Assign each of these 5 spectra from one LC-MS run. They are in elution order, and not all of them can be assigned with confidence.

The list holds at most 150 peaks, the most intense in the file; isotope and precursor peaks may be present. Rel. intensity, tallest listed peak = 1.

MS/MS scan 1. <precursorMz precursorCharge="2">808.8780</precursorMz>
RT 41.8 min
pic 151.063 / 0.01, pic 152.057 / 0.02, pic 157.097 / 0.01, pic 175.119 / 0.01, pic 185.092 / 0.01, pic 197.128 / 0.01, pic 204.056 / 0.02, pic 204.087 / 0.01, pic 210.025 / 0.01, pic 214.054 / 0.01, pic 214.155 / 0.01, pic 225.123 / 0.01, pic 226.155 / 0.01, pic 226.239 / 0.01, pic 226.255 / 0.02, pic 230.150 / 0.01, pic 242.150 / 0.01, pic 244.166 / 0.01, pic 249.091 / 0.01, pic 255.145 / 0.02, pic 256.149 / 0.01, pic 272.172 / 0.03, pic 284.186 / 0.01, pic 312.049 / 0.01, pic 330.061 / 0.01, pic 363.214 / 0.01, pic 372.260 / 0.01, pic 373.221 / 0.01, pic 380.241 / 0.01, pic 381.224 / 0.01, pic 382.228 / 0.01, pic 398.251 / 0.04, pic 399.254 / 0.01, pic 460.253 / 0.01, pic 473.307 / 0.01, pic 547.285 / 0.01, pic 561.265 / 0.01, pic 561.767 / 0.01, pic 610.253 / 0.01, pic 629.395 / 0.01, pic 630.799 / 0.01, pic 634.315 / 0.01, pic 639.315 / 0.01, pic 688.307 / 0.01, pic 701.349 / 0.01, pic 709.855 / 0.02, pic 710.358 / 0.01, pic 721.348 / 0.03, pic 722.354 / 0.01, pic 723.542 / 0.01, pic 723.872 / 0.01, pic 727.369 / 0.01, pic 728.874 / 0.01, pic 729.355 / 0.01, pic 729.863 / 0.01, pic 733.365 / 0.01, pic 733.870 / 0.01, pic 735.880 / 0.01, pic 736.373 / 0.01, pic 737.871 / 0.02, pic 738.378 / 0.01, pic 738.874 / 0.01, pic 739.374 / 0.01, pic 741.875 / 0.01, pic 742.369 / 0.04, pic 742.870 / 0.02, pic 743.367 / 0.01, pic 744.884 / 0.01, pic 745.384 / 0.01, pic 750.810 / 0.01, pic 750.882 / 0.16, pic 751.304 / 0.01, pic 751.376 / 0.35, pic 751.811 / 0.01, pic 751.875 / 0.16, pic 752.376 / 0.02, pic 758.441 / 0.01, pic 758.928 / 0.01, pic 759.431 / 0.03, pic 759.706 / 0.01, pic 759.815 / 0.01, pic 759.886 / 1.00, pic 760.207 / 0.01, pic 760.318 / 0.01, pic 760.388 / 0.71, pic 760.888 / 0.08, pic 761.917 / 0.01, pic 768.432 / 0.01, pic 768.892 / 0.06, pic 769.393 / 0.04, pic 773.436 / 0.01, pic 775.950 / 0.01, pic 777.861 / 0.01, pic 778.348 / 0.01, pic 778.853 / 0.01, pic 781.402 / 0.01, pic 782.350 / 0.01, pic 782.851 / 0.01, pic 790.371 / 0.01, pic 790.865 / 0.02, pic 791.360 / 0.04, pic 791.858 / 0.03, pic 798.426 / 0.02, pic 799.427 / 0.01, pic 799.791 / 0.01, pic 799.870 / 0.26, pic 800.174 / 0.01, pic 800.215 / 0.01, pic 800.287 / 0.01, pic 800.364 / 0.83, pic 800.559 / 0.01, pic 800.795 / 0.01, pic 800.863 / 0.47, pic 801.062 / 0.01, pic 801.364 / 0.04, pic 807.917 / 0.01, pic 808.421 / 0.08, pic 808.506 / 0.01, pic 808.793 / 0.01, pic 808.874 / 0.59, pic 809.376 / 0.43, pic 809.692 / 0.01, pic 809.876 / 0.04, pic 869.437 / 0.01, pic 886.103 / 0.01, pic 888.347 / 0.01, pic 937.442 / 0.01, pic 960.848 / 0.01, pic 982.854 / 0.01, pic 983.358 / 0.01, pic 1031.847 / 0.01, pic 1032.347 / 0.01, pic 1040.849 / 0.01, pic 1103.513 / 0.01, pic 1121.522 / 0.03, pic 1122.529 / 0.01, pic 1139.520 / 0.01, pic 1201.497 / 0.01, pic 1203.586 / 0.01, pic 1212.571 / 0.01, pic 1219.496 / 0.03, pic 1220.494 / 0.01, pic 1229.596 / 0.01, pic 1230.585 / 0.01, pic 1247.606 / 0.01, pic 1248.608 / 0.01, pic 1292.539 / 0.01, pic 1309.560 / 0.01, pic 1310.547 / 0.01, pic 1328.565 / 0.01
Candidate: QLRPS[Phospho]FSSSSSTPR (tentative, 50%); QLRPSFS[Phospho]SSSSTPR (speculative, 35%)
Fragment matches (best match): 175.119 y1, 272.172 y2, 373.221 y3, 460.253 y4, 547.285 y5, 634.315 y6, 721.348 y7, 1219.496 y11, 610.253 y11++, 688.307 y12++, 242.150 b2, 398.251 b3, 255.145 y2-NH3, 790.371 y8-H2O, 937.442 y9-H2O, 1121.522 y11-H3PO4, 1201.497 y11-H2O, 561.265 y11-H3PO4++, 639.315 y12-H3PO4++, 225.123 b2-NH3, 380.241 b3-H2O, 381.224 b3-NH3, 791.360 b6-H2O, 798.426 b7-H3PO4, 1247.606 b12-H3PO4, 214.155 a2, 759.886 precursor-H3PO4++, 799.870 precursor-H2O++, 800.364 precursor-NH3++, 808.874 precursor++, 256.149 y2-NH3 M+1, 382.228 b3-NH3 M+1, 399.254 b3 M+1, 561.767 y11-H3PO4++ M+1, 722.354 y7 M+1, 760.388 precursor-H3PO4++ M+1, 760.888 precursor-H3PO4++ M+2, 799.427 b7-H3PO4 M+1, 800.863 precursor-NH3++ M+1, 801.364 precursor-NH3++ M+2, 809.376 precursor++ M+1, 809.876 precursor++ M+2, 1122.529 y11-H3PO4 M+1, 1220.494 y11 M+1, 1248.608 b12-H3PO4 M+1

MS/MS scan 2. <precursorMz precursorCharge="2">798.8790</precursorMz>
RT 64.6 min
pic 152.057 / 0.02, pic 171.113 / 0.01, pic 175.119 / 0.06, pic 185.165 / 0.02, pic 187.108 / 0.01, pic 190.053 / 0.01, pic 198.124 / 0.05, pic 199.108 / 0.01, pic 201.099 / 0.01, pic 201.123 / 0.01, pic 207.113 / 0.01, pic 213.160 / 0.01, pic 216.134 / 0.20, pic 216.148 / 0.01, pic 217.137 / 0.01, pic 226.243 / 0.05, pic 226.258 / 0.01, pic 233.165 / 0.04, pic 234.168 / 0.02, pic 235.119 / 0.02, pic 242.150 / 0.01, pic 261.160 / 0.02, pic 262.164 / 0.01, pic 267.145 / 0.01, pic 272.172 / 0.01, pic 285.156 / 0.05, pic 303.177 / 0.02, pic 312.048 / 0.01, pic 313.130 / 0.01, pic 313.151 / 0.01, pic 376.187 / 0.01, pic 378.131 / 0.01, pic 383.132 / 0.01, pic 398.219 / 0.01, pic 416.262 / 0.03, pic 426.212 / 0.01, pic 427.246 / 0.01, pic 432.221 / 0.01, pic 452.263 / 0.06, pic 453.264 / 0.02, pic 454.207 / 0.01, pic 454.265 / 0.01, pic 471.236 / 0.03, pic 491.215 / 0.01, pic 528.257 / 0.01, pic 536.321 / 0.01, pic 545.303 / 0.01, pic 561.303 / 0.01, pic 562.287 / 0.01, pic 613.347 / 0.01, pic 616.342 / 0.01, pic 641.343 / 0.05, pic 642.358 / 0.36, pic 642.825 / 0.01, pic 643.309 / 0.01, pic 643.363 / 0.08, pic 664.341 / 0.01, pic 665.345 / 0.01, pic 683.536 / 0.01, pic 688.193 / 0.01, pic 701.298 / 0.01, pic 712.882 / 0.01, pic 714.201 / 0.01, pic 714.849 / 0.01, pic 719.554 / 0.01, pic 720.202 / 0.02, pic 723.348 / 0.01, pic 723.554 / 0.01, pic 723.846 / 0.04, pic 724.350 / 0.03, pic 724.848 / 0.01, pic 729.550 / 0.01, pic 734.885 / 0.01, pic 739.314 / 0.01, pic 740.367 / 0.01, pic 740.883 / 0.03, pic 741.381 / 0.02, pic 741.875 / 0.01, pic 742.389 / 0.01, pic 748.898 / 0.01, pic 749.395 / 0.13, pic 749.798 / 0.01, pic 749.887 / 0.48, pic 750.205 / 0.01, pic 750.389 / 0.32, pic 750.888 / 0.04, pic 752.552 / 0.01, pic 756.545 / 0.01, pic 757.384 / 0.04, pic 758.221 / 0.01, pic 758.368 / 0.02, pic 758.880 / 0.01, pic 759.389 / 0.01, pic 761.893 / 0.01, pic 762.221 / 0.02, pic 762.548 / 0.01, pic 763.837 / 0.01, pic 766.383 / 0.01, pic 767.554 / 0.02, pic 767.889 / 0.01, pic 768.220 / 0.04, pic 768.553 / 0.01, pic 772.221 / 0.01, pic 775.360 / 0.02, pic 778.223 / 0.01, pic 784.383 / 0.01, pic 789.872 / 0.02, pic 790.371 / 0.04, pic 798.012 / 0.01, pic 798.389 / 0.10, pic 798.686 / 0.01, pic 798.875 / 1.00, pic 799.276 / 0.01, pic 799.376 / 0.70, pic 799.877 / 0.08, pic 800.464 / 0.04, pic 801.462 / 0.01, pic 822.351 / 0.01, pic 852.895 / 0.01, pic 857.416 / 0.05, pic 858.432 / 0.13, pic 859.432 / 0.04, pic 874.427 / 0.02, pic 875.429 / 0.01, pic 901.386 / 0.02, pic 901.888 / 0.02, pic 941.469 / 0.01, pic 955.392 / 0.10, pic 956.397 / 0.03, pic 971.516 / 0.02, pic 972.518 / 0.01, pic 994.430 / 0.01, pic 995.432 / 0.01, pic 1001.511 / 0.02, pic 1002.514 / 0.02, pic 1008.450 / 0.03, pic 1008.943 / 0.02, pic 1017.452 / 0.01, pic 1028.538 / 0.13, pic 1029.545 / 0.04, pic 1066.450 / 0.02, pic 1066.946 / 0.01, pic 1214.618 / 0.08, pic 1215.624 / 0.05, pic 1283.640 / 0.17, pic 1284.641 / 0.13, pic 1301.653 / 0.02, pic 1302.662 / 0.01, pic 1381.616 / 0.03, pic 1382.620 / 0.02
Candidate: SKS[Phospho]WGITDPELQR (firm, 98%)
Taxon: Arabidopsis thaliana
Fragment matches: 175.119 y1, 303.177 y2, 416.262 y3, 545.303 y4, 642.358 y5, 757.384 y6, 858.432 y7, 971.516 y8, 1028.538 y9, 1214.618 y10, 1381.616 y11, 216.134 b2, 383.132 b3, 739.314 b6, 955.392 b8, 1283.640 y11-H3PO4, 198.124 b2-H2O, 199.108 b2-NH3, 285.156 b3-H3PO4, 471.236 b4-H3PO4, 528.257 b5-H3PO4, 641.343 b6-H3PO4, 822.351 b7-H2O, 857.416 b8-H3PO4, 749.887 precursor-H3PO4++, 789.872 precursor-H2O++, 798.875 precursor++, 171.113 int. GI, 242.150 int. LQ, 217.137 b2 M+1, 643.363 y5 M+1, 750.389 precursor-H3PO4++ M+1, 750.888 precursor-H3PO4++ M+2, 790.371 precursor-H2O++ M+1, 799.376 precursor++ M+1, 799.877 precursor++ M+2, 859.432 y7 M+1, 956.397 b8 M+1, 972.518 y8 M+1, 1029.545 y9 M+1, 1215.624 y10 M+1, 1284.641 y11-H3PO4 M+1, 1382.620 y11 M+1

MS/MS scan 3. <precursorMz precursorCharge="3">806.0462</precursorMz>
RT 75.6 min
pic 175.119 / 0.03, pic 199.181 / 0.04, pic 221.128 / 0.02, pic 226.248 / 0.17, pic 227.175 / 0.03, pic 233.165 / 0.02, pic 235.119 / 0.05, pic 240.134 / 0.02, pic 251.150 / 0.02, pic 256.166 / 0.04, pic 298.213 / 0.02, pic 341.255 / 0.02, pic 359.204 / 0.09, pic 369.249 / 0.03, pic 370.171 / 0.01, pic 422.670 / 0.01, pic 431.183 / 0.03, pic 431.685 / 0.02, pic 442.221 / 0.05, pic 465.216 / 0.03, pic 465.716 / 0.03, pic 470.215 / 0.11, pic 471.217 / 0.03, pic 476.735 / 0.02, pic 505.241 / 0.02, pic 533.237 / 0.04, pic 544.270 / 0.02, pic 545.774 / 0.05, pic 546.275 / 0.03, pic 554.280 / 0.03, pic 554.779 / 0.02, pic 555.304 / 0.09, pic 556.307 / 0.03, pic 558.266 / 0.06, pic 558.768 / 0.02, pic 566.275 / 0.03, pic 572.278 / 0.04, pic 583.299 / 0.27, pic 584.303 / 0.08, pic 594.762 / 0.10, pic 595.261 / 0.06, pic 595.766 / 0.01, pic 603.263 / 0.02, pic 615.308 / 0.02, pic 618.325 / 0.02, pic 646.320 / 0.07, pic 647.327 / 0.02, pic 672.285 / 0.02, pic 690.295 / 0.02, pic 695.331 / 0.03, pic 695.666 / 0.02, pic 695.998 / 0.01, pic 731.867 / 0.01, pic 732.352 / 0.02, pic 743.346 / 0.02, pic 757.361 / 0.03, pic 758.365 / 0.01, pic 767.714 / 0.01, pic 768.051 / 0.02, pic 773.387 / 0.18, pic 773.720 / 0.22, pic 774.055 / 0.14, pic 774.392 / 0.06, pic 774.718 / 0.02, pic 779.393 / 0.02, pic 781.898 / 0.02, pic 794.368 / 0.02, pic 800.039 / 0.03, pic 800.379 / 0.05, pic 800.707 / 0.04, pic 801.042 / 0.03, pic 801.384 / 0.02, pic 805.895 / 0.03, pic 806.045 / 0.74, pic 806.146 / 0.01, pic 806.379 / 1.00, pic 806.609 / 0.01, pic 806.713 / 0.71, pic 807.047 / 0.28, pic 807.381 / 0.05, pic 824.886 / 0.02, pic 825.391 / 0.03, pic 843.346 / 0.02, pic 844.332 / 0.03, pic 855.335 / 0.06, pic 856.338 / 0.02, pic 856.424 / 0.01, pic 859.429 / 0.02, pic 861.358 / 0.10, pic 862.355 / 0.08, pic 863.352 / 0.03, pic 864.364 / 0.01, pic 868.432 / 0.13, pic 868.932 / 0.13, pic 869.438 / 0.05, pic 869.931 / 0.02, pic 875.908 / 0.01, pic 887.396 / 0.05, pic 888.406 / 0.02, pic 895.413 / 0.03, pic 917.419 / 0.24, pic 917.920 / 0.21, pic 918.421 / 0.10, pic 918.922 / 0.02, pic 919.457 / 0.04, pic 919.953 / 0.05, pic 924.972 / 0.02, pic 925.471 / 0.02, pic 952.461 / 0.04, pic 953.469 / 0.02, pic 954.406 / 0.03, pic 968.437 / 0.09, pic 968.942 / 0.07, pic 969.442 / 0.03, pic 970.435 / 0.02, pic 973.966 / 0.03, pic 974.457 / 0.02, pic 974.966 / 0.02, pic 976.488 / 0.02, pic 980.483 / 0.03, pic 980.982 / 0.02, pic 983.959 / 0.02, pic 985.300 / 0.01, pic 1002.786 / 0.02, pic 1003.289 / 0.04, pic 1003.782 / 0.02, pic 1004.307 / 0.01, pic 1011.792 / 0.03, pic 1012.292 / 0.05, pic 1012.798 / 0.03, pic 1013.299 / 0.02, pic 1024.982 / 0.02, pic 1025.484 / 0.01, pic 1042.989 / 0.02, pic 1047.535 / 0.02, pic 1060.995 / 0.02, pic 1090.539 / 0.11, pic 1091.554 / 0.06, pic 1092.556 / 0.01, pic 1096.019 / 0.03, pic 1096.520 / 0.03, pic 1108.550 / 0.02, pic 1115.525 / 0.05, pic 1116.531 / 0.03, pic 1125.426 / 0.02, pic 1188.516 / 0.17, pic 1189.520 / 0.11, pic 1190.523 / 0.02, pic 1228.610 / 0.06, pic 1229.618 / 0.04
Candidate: FGQHIPGSQYIPHVSQNS[Phospho]PSR (fair, 80%); FGQHIPGSQYIPHVS[Phospho]QNSPSR (speculative, 15%)
Fragment matches (best match): 175.119 y1, 359.204 y3, 855.335 y7, 954.406 y8, 1188.516 y10, 594.762 y10++, 917.419 y16++, 973.966 y17++, 695.331 y18+++, 470.215 b4, 583.299 b5, 952.461 b9, 476.735 b9++, 1115.525 b10, 558.266 b10++, 1228.610 b11, 731.867 b13++, 757.361 y7-H3PO4, 856.424 y8-H3PO4, 1090.539 y10-H3PO4, 545.774 y10-H3PO4++, 868.432 y16-H3PO4++, 924.972 y17-H3PO4++, 566.275 b5-NH3, 980.483 b18-H3PO4++, 442.221 a4, 555.304 a5, 773.387 precursor-H3PO4+++, 800.039 precursor-H2O+++, 806.045 precursor+++, 235.119 int. PH, 251.150 int. HI, 370.171 int. PGSQ, 533.237 int. PGSQY, 646.320 int. PGSQYI, 471.217 b4 M+1, 546.275 y10-H3PO4++ M+1, 556.307 a5 M+1, 558.768 b10++ M+1, 584.303 b5 M+1, 595.261 y10++ M+1, 595.766 y10++ M+2, 647.327 int. PGSQYI M+1, 695.666 y18+++ M+1, 695.998 y18+++ M+2, 758.365 y7-H3PO4 M+1, 773.720 precursor-H3PO4+++ M+1, 774.055 precursor-H3PO4+++ M+2, 774.392 precursor-H3PO4+++ M+3, 800.379 precursor-H2O+++ M+1, 800.707 precursor-H2O+++ M+2, 801.042 precursor-H2O+++ M+3, 806.379 precursor+++ M+1, 806.713 precursor+++ M+2, 807.047 precursor+++ M+3, 856.338 y7 M+1, 868.932 y16-H3PO4++ M+1, 869.438 y16-H3PO4++ M+2, 917.920 y16++ M+1, 918.421 y16++ M+2, 918.922 y16++ M+3, 925.471 y17-H3PO4++ M+1, 953.469 b9 M+1, 980.982 b18-H3PO4++ M+1, 1116.531 b10 M+1, 1189.520 y10 M+1, 1190.523 y10 M+2, 1229.618 b11 M+1

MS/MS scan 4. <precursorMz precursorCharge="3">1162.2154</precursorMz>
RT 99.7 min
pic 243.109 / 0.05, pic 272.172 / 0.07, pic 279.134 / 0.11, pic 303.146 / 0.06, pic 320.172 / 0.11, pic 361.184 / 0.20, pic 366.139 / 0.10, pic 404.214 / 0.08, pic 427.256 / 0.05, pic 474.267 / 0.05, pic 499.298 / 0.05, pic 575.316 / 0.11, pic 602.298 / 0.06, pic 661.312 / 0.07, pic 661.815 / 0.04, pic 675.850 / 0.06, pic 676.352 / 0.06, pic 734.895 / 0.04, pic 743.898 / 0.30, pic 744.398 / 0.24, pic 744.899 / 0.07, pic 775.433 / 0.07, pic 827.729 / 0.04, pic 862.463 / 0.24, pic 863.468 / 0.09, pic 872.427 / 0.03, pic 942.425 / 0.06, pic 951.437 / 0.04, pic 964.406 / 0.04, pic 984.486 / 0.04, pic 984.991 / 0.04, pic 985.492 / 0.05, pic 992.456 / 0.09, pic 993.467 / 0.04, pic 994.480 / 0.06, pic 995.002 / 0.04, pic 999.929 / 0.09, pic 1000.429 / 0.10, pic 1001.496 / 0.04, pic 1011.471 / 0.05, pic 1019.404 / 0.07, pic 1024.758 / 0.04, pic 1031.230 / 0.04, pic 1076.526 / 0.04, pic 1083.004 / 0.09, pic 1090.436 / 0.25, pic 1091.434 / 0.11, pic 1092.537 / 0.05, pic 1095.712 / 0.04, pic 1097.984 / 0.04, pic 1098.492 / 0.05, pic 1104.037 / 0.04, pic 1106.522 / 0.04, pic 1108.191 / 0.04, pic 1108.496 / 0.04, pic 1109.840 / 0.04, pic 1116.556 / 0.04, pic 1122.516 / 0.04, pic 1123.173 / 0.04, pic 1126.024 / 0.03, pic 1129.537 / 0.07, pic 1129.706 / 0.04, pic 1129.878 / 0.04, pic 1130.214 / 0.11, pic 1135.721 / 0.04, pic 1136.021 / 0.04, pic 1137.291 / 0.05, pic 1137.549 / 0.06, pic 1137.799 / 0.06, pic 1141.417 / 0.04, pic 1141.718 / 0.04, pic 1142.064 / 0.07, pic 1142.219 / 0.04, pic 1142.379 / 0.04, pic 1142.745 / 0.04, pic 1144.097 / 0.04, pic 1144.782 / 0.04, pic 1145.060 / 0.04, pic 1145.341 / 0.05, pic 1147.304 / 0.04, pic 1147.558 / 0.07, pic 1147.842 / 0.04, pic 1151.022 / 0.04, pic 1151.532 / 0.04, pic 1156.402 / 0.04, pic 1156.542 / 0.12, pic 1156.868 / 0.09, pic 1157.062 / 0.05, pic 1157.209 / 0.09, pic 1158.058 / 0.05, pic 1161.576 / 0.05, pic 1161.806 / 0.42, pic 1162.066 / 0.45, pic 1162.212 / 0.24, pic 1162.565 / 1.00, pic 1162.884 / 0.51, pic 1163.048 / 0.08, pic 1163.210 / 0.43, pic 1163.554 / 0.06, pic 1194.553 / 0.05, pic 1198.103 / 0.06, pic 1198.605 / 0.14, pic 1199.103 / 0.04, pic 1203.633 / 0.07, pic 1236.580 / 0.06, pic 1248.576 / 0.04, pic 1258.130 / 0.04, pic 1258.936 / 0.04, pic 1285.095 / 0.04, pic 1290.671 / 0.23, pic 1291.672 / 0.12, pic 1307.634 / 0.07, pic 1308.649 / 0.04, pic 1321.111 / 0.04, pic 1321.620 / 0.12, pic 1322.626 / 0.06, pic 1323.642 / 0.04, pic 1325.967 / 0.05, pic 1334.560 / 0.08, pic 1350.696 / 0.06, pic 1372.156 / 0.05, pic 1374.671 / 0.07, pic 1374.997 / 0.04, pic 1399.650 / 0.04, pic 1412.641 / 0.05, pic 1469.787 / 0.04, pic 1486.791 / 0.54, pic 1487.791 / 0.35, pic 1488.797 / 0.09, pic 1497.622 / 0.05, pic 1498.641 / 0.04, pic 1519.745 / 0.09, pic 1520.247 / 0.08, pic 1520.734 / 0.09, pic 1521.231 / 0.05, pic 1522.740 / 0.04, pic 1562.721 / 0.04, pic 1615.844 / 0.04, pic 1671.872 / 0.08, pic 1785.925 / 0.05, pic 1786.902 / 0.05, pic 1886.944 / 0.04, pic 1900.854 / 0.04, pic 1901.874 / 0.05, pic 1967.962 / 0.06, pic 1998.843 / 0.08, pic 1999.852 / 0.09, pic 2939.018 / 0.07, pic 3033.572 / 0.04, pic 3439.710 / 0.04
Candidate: YRPSS[Phospho]AYNAPFYTTNGGAPVSNNISSLTIGER (tentative, 55%); YRPS[Phospho]SAYNAPFYTTNGGAPVSNNISSLTIGER (tentative, 45%)
Fragment matches (best match): 361.184 y3, 474.267 y4, 575.316 y5, 775.433 y7, 862.463 y8, 1203.633 y11, 1290.671 y12, 1486.791 y14, 743.898 y14++, 1671.872 y17, 1785.925 y18, 1886.944 y19, 1198.103 y23++, 320.172 b2, 1019.404 b8, 1090.436 b9, 1334.560 b11, 1497.622 b12, 964.406 b17++, 1998.843 b18, 999.929 b18++, 1097.984 b20++, 1562.721 b29++, 734.895 y14-H2O++, 303.146 b2-NH3, 992.456 b9-H3PO4, 1236.580 b11-H3PO4, 1399.650 b12-H3PO4, 1900.854 b18-H3PO4, 1156.542 precursor-NH3+++, 1162.212 precursor+++, 744.398 y14++ M+1, 744.899 y14++ M+2, 863.468 y8 M+1, 993.467 b9-H3PO4 M+1, 1000.429 b18++ M+1, 1091.434 b9 M+1, 1098.492 b20++ M+1, 1156.868 precursor-NH3+++ M+1, 1157.209 precursor-NH3+++ M+2, 1198.605 y23++ M+1, 1199.103 y23++ M+2, 1291.672 y12 M+1, 1487.791 y14 M+1, 1488.797 y14 M+2, 1999.852 b18 M+1

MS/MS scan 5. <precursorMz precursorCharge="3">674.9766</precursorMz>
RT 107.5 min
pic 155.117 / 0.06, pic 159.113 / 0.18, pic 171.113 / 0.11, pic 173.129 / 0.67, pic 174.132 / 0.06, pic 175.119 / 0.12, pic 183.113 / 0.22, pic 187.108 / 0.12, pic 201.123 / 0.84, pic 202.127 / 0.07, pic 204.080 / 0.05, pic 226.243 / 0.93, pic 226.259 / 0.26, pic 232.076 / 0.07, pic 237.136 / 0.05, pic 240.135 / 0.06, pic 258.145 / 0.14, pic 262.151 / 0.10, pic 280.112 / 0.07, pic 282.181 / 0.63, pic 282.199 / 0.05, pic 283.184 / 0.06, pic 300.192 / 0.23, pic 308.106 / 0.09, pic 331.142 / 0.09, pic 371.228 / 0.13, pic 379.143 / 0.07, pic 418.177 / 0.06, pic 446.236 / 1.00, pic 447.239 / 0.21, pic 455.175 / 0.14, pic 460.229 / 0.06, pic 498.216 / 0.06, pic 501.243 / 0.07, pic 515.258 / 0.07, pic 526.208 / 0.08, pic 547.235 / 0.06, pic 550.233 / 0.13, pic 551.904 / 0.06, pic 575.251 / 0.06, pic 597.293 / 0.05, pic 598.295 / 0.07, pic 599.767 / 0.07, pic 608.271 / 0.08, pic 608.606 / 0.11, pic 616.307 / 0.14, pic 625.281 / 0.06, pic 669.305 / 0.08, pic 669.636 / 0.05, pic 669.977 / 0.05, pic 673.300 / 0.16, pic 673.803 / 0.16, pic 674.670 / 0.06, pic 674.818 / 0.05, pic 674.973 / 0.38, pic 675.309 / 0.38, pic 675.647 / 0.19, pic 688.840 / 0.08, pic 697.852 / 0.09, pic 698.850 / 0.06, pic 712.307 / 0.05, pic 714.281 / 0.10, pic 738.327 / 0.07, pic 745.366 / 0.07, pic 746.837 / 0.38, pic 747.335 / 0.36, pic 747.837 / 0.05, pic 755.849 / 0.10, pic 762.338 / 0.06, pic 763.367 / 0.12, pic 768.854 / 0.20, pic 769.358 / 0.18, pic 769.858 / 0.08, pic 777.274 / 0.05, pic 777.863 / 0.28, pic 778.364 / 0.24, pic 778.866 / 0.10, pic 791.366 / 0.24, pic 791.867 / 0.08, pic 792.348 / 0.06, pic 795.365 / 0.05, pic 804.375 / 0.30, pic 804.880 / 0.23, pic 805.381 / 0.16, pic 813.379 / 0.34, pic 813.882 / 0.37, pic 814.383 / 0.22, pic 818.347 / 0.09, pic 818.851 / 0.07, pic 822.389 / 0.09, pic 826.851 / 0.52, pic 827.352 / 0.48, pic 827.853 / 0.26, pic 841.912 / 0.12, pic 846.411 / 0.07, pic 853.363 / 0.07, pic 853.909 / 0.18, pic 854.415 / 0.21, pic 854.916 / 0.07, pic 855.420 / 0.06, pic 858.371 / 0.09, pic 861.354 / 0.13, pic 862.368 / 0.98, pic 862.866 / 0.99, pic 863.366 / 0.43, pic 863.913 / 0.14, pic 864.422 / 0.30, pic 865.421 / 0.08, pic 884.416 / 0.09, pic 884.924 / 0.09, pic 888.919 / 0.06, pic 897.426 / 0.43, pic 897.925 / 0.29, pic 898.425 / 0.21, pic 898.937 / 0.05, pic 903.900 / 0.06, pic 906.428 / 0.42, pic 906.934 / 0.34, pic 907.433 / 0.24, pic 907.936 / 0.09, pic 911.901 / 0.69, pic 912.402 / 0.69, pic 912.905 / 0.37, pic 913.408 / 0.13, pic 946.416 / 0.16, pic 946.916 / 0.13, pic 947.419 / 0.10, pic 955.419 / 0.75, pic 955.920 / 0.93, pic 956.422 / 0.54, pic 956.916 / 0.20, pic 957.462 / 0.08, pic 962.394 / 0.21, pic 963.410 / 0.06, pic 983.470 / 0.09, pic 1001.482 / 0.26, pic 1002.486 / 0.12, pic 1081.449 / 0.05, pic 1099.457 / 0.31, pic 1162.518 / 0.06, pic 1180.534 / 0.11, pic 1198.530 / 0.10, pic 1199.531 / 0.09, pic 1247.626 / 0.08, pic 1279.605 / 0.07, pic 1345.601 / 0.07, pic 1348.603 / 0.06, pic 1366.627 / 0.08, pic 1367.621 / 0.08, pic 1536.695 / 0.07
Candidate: ISVAC[Carbamidomethyl]FFVHTFTS[Phospho]PSSR (good, 95%)
Fragment matches: 175.119 y1, 262.151 y2, 446.236 y4, 714.281 y6, 861.354 y7, 962.394 y8, 1099.457 y9, 550.233 y9++, 1198.530 y10, 599.767 y10++, 1345.601 y11, 673.300 y11++, 746.837 y12++, 826.851 y13++, 862.368 y14++, 575.251 y14+++, 911.901 y15++, 608.271 y15+++, 955.419 y16++, 201.123 b2, 300.192 b3, 371.228 b4, 515.258 y5-H3PO4, 616.307 y6-H3PO4, 763.367 y7-H3PO4, 864.422 y8-H3PO4, 1001.482 y9-H3PO4, 1081.449 y9-H2O, 501.243 y9-H3PO4++, 1247.626 y11-H3PO4, 697.852 y12-H3PO4++, 738.327 y12-NH3++, 777.863 y13-H3PO4++, 813.379 y14-H3PO4++, 853.363 y14-H2O++, 906.428 y16-H3PO4++, 946.416 y16-H2O++, 183.113 b2-H2O, 282.181 b3-H2O, 173.129 a2, 669.305 precursor-NH3+++, 674.973 precursor+++, 159.113 int. SV-CO, 171.113 int. VA, 187.108 int. SV, 204.080 int. AC[Carbamidomethyl]-CO, 232.076 int. AC[Carbamidomethyl], 237.136 int. VH, 240.135 int. SVA-H2O, 258.145 int. SVA, 280.112 int. C[Carbamidomethyl]F-CO, 308.106 int. C[Carbamidomethyl]F, 331.142 int. VAC[Carbamidomethyl], 379.143 int. AC[Carbamidomethyl]F, 418.177 int. SVAC[Carbamidomethyl], 455.175 int. C[Carbamidomethyl]FF, 526.208 int. AC[Carbamidomethyl]FF, 174.132 a2 M+1, 202.127 b2 M+1, 283.184 b3-H2O M+1, 447.239 y4 M+1, 608.606 y15+++ M+1, 669.636 precursor-NH3+++ M+1, 673.803 y11++ M+1, 675.309 precursor+++ M+1, 675.647 precursor+++ M+2, 747.335 y12++ M+1, 747.837 y12++ M+2, 778.364 y13-H3PO4++ M+1, 778.866 y13-H3PO4++ M+2, 813.882 y14-H3PO4++ M+1, 814.383 y14-H3PO4++ M+2, 827.352 y13++ M+1, 827.853 y13++ M+2, 862.866 y14++ M+1, 863.366 y14++ M+2, 865.421 y8-H3PO4 M+1, 906.934 y16-H3PO4++ M+1, 907.433 y16-H3PO4++ M+2, 907.936 y16-H3PO4++ M+3, 912.402 y15++ M+1, 912.905 y15++ M+2, 913.408 y15++ M+3, 946.916 y16-H2O++ M+1, 947.419 y16-H2O++ M+2, 955.920 y16++ M+1, 956.422 y16++ M+2, 956.916 y16++ M+3, 1002.486 y9-H3PO4 M+1, 1199.531 y10 M+1

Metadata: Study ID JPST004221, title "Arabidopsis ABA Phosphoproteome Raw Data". Derived from Arabidopsis thaliana. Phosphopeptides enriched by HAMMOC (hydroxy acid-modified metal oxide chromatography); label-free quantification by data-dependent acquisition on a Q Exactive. The sample: strain: Col-0; genotype: wild type; material: shoot; treatment: abscisic acid (ABA); dose: 50 µM; time: 90 min; extract: phosphopeptide enrichment (HAMMOC). The peptides result from digestion with trypsin. Spectra were recorded on Q Exactive using HCD fragmentation.